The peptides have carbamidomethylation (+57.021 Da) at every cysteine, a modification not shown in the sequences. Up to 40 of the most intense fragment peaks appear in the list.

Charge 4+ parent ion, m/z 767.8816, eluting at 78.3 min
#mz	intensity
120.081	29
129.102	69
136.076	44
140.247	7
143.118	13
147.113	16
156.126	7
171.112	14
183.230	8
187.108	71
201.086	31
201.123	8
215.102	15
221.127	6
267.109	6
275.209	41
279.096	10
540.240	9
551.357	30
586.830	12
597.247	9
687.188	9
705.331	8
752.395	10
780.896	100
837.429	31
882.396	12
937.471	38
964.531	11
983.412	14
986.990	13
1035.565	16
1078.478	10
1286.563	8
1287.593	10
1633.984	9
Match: DVQNTFYDIVAELGAMEHAQAVDYIKK, 99%
Molecular formula: C137H210N34O44S
Precursor mass error: +0.4 ppm
Share of listed intensity explained: 86%
Bonds covered: 13 of 26
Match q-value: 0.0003
Taxon: Homo sapiens
Neutral mass: 3067.497 Da
Ions assigned:
mz,ion
147.113,y1
275.209,y2
551.357,y4
964.531,y8
1035.565,y9
586.830,y10++
752.395,y13++
780.896,y14++
837.429,y15++
937.471,y17++
215.102,b2
705.331,b6
983.412,b8
129.102,y1-H2O
540.240,b5-H2O
1078.478,b9-H2O
187.108,a2
143.118,internal VA-CO
171.112,internal VA
201.086,internal AE
267.109,internal EH
279.096,internal YD
120.081,imm(F)
136.076,imm(Y)

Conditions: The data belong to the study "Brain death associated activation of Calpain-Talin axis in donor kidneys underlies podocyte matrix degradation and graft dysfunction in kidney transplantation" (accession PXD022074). The sample is from Homo sapiens. Sample conditions: run type: fraction series; material: kidney cortex biopsy, pooled; fraction: gel slice 09. The peptides come from proteins digested with trypsin. Run on Q Exactive HF.